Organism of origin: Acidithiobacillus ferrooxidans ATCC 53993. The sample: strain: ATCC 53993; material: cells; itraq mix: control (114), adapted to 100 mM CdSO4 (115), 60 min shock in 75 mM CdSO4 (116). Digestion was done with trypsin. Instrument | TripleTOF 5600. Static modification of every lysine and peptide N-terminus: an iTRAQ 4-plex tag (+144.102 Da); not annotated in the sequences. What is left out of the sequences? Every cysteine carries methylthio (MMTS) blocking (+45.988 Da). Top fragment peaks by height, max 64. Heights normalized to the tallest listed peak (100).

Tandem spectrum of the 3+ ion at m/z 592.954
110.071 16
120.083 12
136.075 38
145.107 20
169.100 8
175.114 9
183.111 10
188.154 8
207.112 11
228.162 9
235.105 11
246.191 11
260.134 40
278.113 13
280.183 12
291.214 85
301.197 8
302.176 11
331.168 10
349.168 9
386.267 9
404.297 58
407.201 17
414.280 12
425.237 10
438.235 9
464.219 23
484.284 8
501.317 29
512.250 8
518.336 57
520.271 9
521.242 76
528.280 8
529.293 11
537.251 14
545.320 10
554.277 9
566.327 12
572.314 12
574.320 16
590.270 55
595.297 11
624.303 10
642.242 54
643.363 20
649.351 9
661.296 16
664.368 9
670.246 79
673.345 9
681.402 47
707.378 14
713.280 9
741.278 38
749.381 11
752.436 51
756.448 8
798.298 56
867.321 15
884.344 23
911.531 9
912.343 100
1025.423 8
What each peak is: 291.214: y(1); 404.297: y(2); 518.336: y(3); 681.402: y(4); 752.436: y(5); 260.134: b(1); 407.201: b(2); 464.219: b(3); 521.242: b(4); 670.246: b(5); 741.278: b(6); 798.298: b(7); 912.343: b(8); 1025.423: b(9); 501.317: y(3)-NH3; 664.368: y(4)-NH3; 642.242: a(5); 713.280: a(6); 884.344: a(8); 207.112: int. AY-CO; 235.105: int. AY; 278.113: int. YN; 120.083: imm. F; 136.075: imm. Y; 145.107: tag ion
Proposed sequence: DFGGCAGNIAYNLK
Estimated confidence: 0.99
Not ruled out: none
Chemical formula: C72[13C]6H121N19[15N]2O22S2
Calculated monoisotopic mass: 1775.8578 Da
Matched intensity: 67%
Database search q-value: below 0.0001
Observed mass: 1775.840 Da